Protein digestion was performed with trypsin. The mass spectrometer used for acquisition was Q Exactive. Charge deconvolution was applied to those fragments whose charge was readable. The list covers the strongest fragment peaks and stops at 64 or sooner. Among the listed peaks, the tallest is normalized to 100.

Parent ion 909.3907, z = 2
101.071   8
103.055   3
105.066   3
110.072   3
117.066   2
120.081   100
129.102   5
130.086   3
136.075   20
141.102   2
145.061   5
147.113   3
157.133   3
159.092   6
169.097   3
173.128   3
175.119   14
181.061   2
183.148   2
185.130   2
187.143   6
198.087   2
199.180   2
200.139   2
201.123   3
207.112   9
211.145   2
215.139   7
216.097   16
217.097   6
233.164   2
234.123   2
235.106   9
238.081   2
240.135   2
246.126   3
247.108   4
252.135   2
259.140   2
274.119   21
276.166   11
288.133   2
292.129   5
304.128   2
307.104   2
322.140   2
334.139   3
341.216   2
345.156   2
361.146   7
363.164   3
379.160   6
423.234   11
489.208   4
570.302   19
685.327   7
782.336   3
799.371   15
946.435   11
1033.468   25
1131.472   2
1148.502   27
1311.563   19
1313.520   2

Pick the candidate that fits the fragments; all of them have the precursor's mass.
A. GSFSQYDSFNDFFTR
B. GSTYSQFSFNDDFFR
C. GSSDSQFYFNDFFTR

Which one? A, GSFSQYDSFNDFFTR. The counts of b and y ions that match are 13 for A, 2 for B and 8 for C.

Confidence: 99%
Fragment assignments: Q immonium (101.071); a2 (117.066); F immonium (120.081); Y immonium (136.075); b2 (145.061); y1 (175.119); int(SQ-18) (198.087); int(SF-28) (207.112); int(SQ) (216.097); int(SF-18) (217.097); int(SF) (235.106); y2-17 (259.140); b3-18 (274.119); y2 (276.166); b3 (292.129); int(SFS-18) (304.128); int(SFS) (322.140); int(FSQ-18) (345.156); b4-18 (361.146); int(FSQ) (363.164); b4 (379.160); y3 (423.234); b5-18 (489.208); y4 (570.302); y5 (685.327); y6 (799.371); y7 (946.435); y8 (1033.468); y9-17 (1131.472); y9 (1148.502); y10 (1311.563)